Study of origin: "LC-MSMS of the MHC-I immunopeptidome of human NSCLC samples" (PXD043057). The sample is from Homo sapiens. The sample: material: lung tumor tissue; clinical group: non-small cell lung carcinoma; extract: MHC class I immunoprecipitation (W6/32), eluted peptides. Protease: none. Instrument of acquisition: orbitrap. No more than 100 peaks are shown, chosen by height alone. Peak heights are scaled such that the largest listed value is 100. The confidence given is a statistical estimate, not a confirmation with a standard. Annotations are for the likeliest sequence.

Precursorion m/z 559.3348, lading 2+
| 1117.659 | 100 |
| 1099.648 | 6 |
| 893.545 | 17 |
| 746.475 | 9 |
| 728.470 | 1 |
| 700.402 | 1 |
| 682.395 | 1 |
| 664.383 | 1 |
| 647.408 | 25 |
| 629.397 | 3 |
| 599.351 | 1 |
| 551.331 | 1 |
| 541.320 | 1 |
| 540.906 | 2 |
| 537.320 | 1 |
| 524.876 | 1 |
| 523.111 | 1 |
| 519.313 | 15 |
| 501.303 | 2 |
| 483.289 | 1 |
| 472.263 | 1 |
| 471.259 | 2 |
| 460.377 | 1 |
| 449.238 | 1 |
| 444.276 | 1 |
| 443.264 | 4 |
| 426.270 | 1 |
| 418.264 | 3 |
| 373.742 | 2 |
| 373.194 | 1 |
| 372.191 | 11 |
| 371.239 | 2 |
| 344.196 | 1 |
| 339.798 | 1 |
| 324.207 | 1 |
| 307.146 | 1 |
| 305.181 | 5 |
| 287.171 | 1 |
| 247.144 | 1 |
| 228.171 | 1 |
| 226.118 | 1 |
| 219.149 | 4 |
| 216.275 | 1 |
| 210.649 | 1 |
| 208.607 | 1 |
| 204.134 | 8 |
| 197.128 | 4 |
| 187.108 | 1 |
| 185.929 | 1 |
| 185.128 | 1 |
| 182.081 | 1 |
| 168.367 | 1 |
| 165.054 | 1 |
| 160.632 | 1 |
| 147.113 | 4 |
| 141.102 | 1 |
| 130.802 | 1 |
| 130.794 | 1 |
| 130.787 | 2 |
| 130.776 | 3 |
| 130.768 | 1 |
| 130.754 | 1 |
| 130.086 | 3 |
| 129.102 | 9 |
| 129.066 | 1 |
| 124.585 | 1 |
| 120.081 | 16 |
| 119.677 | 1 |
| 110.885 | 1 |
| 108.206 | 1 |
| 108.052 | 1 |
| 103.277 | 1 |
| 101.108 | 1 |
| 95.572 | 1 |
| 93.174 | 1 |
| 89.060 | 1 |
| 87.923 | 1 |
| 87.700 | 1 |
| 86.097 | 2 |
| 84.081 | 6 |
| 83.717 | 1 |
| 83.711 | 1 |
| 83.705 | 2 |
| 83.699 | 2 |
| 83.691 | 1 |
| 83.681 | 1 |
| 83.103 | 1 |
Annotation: y1 +K 147.113; y2 +G 204.134; y3 +T 305.181; y4 +L 418.264; y5 +T 519.313; y6 +K 647.408; y6 2+ 324.207; y7 +V 746.475; y7 2+ 373.742; y8 +F 893.545; b3 +[-17.0265]-QIF 372.191; b4 +V 471.259; b5 +K 599.351; b6 +T 700.402; y1-H2O 129.102; y1-NH3 130.086; y2-NH3 187.108; y3-H2O 287.171; y5-H2O 501.303; y6-H2O 629.397; y7-H2O 728.470; b6-H2O 682.395; a2 197.128; a3 344.196; a4 443.264; parent 1117.659; internal-FV-CO 219.149; internal-VK 228.171; internal-FV 247.144; imm. K-NH3 84.081; imm. L/I 86.097; imm. K 101.108; imm. F 120.081; b3 13C 373.194; b4 13C 472.263
Best match: [-17.0265]-QIFVKTLTGK
P(correct): 0.99
Theoretical neutral mass: 1116.6543 Da
Error: +0.7 ppm
Matched intensity: 84%
Bonds covered: 8 of 9
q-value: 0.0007
Observed mass: 1116.655 Da
Order taken from the database: Q1-I2